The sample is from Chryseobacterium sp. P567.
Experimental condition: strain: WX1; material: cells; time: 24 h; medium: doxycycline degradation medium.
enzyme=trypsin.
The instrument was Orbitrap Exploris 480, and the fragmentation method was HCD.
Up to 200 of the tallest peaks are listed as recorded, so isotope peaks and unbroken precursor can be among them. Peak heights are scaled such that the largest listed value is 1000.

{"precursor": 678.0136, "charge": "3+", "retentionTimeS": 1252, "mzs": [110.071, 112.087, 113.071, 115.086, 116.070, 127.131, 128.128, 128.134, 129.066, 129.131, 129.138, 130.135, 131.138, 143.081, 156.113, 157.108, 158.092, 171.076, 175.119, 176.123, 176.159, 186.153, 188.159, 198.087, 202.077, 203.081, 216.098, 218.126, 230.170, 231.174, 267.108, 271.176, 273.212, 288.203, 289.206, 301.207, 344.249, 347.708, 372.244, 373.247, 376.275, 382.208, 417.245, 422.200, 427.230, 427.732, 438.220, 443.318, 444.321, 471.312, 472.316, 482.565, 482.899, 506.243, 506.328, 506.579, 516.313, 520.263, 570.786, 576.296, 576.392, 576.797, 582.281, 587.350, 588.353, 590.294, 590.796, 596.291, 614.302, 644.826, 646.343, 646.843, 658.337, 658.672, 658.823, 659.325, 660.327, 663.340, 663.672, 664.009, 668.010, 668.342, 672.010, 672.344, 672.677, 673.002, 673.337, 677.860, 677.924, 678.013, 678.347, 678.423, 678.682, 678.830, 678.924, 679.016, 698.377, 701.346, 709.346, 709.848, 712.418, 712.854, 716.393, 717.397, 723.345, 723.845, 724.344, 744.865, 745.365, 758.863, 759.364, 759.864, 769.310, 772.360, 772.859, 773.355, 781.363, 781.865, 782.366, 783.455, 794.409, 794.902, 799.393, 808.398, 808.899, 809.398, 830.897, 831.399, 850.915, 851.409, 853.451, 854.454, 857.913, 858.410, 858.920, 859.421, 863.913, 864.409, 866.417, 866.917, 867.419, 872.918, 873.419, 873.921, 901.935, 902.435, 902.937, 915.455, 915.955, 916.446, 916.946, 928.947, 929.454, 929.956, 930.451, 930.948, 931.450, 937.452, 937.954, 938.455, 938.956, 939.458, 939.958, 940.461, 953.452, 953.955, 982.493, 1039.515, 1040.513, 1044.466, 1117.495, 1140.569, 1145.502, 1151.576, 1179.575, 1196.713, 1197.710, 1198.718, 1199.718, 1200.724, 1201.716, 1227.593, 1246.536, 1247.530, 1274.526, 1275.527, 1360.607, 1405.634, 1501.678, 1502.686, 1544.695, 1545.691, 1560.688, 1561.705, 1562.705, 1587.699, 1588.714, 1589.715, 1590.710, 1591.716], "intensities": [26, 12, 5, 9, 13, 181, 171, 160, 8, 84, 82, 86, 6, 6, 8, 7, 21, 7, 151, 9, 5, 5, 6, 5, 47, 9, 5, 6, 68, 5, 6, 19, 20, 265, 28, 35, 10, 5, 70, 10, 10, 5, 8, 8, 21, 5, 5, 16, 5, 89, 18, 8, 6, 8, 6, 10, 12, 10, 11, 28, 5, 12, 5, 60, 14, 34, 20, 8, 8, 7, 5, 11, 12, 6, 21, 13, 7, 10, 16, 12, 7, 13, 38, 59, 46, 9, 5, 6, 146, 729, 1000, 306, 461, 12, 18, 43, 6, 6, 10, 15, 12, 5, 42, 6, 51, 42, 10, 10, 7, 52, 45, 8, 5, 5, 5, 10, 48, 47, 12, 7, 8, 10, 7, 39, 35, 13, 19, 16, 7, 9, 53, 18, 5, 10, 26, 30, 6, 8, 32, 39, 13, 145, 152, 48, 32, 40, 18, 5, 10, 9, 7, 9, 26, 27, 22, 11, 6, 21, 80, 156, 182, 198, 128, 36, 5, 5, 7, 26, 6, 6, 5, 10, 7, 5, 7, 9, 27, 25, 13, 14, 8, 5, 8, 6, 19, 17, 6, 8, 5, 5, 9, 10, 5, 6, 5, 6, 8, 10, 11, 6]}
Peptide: unknown
Measured neutral mass: 2031.019 Da